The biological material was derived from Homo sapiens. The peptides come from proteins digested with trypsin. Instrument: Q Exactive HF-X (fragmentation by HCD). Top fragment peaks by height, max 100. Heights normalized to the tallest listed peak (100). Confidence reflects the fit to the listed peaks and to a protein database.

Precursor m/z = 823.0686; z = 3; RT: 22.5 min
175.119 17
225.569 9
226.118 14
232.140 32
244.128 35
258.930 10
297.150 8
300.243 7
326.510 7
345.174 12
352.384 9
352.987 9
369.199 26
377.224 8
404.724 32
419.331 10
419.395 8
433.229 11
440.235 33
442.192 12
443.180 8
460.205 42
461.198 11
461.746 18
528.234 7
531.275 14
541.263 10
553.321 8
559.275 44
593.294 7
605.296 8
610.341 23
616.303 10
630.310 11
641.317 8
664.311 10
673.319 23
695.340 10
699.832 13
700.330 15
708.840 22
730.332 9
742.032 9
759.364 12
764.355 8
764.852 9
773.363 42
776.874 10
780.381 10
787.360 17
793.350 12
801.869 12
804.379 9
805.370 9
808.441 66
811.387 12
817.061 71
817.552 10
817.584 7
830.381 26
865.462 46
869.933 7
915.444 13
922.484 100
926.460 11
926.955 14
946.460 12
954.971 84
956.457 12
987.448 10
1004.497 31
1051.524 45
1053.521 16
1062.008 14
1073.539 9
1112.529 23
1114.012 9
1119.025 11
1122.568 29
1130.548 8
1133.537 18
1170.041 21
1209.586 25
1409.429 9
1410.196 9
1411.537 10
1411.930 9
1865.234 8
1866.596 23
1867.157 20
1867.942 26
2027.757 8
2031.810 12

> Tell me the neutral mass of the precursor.
Evaluating 3 × (m/z − 1.00728) gives 2466.184 Da.

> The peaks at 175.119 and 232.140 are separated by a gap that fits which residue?
The spacing comes out at 57.021. That corresponds to glycine (G), residue mass 57.021.

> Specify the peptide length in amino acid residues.
It contains 28 residues.

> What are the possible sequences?
KDTDVGGGGKGTGGASAEGGPTGLAHGR [almost certain, 99%]

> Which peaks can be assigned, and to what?
y1 175.119 | b2-H2O 226.118 | y2 232.140 | b2 244.128 | b3 345.174 | y3 369.199 | y8²⁺ 404.724 | y9²⁺ 433.229 | y4 440.235 | b4-H2O 442.192 | b4-NH3 443.180 | b4 460.205 | y10²⁺ 461.746 | a5 531.275 | b5-H2O 541.263 | y5 553.321 | b5 559.275 | y13²⁺ 605.296 | y6 610.341 | b6 616.303 | b16-H2O²⁺ 664.311 | b7 673.319 | b17-H2O²⁺ 699.832 | b17-NH3²⁺ 700.330 | b17²⁺ 708.840 | b8 730.332 | y26³⁺ 742.032 | a9 759.364 | b18-H2O²⁺ 764.355 | b18-NH3²⁺ 764.852 | b18²⁺ 773.363 | y18²⁺ 776.874 | b9 787.360 | b19-NH3²⁺ 793.350 | b19²⁺ 801.869 | y8 808.441 | prec-H2O³⁺ 817.061 | b20²⁺ 830.381 | y9 865.462 | b10 915.444 | y10 922.484 | y22²⁺ 926.460 | y22²⁺+i 926.955 | y23-NH3²⁺ 946.460 | y23²⁺ 954.971 | y24²⁺ 1004.497 | y11 1051.524 | y25-NH3²⁺ 1053.521 | y25²⁺ 1062.008 | b12 1073.539 | y26²⁺ 1112.529 | y12 1122.568 | b13 1130.548 | y27²⁺ 1170.041 | y13 1209.586